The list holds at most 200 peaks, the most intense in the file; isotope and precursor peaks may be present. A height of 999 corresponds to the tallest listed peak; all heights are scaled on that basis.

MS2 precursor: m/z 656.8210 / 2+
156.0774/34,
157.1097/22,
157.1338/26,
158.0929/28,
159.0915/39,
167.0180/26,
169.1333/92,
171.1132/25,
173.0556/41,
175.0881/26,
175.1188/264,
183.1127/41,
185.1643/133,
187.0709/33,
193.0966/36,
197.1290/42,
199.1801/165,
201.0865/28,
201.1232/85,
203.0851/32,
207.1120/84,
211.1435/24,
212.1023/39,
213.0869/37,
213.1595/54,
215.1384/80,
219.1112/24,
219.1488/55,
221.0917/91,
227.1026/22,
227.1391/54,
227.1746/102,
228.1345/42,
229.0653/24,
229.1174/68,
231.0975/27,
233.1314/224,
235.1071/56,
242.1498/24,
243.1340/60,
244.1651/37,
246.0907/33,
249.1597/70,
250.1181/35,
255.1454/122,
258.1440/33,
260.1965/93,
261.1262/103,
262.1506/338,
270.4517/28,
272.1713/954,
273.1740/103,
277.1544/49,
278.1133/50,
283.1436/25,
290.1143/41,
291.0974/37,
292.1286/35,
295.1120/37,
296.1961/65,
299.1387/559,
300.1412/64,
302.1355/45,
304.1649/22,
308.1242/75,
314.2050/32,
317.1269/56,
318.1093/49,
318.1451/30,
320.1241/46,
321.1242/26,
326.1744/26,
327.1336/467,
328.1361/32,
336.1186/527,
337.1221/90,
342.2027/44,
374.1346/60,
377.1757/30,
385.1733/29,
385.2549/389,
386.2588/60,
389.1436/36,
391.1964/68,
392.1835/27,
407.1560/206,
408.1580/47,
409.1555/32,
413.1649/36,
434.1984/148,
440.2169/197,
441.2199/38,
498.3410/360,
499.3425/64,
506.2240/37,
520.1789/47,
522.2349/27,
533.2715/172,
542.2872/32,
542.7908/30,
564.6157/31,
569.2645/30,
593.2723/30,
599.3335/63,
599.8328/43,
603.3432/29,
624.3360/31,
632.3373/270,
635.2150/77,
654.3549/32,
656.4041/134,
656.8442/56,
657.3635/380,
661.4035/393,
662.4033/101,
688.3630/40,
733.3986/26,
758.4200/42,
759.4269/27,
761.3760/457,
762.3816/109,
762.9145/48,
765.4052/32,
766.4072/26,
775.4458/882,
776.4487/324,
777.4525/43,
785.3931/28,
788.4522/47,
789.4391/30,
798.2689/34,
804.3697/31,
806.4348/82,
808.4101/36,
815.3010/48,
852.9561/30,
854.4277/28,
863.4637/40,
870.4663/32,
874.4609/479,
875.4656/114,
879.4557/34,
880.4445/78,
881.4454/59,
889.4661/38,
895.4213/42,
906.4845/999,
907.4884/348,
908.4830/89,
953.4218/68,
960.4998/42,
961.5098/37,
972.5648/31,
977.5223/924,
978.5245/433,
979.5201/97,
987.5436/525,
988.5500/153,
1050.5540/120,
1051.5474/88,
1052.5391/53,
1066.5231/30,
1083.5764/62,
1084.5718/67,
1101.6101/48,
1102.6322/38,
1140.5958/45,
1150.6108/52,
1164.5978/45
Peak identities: y1 at 175.1188, y2 at 272.1713, y3 at 385.2549, y4 at 498.3410, y5 at 661.4035, y6 at 775.4458, y7 at 906.4845, y8 at 977.5223, y9 at 1140.5958, b2 at 173.0556, b3 at 336.1186, b4 at 407.1560, b7 at 815.3010, y1-H2O at 157.1097, y1-NH3 at 158.0929, y2-NH3 at 255.1454, y6-NH3 at 758.4200, y7-NH3 at 889.4661, y8-NH3 at 960.4998, b3-H2O at 318.1093, b4-H2O at 389.1436, b6-NH3 at 635.2150, b7-NH3 at 798.2689, a3 at 308.1242, internal AM-CO at 175.0881, internal GY-CO at 193.0966, internal LI-CO at 199.1801, internal AM at 203.0851, internal YA-CO at 207.1120, internal IP at 211.1435, internal GY at 221.0917, internal LI at 227.1746, internal YA at 235.1071, internal MN at 246.0907, internal YL-CO at 249.1597, internal NY-CO at 250.1181, internal YL at 277.1544, internal NY at 278.1133, internal GYA at 292.1286, internal AMN at 317.1269, internal NYL at 391.1964, internal MNY at 409.1555, internal MNYL at 522.2349, y2+i at 273.1740, b3+i at 337.1221, y3+i at 386.2588, b4+i at 408.1580, y4+i at 499.3425, y5+i at 662.4033, y6-NH3+i at 759.4269, y6+i at 776.4487, y6+2i at 777.4525, y7+i at 907.4884, y8-NH3+i at 961.5098, y8+i at 978.5245, y8+2i at 979.5201
ID: DGYAMNYLIPR (confidence 0.99)
Monoisotopic mass: 1311.6282 Da | Protein's organism: Aquifex aeolicus | Order not shown by the fragments: D1-G2
Another precursor seems to contribute: YYLLEVVGDSR/2 at m/z 657.34, with y2 at 262.1506, b2 at 327.1336, y3 at 377.1757, y4 at 434.1984, b3 at 440.2169, y5 at 533.2715, y6 at 632.3373, y7 at 761.3760, y8 at 874.4609, y9 at 987.5436, y10 at 1150.6108

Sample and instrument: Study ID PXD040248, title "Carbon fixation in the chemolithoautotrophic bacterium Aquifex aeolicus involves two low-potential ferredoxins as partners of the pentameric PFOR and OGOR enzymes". The material is from Aquifex aeolicus. The sample: strain: VF5; material: cells; medium: SME mineral medium with thiosulfate under H2/CO2; time: late exponential phase; extract: total protein extract (5% SDS), S-Trap digestion. Cleavage enzyme: trypsin. Measured on Q Exactive (HCD).